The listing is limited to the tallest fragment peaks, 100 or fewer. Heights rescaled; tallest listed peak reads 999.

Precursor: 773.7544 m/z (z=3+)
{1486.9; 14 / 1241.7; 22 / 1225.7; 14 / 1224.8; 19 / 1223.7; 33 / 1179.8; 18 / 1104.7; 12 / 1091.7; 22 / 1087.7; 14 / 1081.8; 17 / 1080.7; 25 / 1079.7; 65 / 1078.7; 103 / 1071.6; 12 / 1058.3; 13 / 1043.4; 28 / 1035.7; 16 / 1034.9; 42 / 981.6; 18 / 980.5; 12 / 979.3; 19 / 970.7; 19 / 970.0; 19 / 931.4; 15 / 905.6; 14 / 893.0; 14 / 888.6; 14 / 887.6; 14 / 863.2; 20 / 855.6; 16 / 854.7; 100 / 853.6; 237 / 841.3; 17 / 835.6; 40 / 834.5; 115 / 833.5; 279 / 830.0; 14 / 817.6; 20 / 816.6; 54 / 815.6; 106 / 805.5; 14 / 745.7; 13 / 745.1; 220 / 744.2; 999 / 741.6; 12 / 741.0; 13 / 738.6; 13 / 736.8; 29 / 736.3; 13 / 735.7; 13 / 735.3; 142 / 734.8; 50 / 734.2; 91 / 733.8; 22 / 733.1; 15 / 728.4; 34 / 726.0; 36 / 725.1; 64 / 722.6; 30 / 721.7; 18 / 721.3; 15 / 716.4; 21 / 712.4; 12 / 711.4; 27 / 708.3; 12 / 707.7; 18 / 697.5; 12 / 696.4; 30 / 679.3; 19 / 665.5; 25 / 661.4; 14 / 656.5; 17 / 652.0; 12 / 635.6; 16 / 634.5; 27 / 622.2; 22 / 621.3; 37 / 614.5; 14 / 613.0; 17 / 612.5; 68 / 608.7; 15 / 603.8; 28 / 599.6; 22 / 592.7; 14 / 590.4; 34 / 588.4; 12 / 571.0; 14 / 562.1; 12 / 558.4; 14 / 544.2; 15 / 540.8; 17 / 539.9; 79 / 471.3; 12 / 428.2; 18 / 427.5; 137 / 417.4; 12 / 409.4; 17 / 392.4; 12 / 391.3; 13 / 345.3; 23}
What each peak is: 853.6 [y8+], 427.5 [y8++], 1078.7 [y10+ +PQ], 539.9 [y10++], 590.4 [y11++ +T], 744.2 [y14++ +PPL], 1043.4 [y19++], 1091.7 [y20++ +P], 833.5 [b7+], 1241.7 [b11+], 621.3 [b11++], 734.2 [b13++ +PQ], 345.3 [b3-H2O+], 716.4 [b6-H2O+], 815.6 [b7-H2O+], 1223.7 [b11-H2O+], 612.5 [b11-H2O++], 725.1 [b13-H2O++], 735.3 [y14-H2O++ or y14-NH3++], 816.6 [b7-H2O+ isotope], 834.5 [b7+ isotope], 854.7 [y8+ isotope], 1079.7 [y10+ isotope], 1224.8 [b11-H2O+ isotope]
Interpretation: HPQPHHVPPLTPQPPATLQAR - 99%
Mods: none | Molecular formula: C105H163N33O27 | Backbone bonds with an ion: 6 of 20 | Protein match: Transcription factor Atoh1 (Atoh1, P48985) | Neutral mass: 2318.241 Da | Residues the ladder does not order: Q3-V7, P8-L10, P12-Q13, P14-R21

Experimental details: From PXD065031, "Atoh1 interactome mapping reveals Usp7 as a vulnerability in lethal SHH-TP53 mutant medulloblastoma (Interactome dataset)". organism=Mus musculus. Recorded for this sample: material: SHH medulloblastoma tumor; health: SHH medulloblastoma; extract: Flag/HA tandem affinity purification, on-bead trypsin digest. The digestion used trypsin. Fragmentation: CID; instrument: LTQ Orbitrap Velos. Low-resolution MS/MS; allow 0.5 m/z on fragment masses.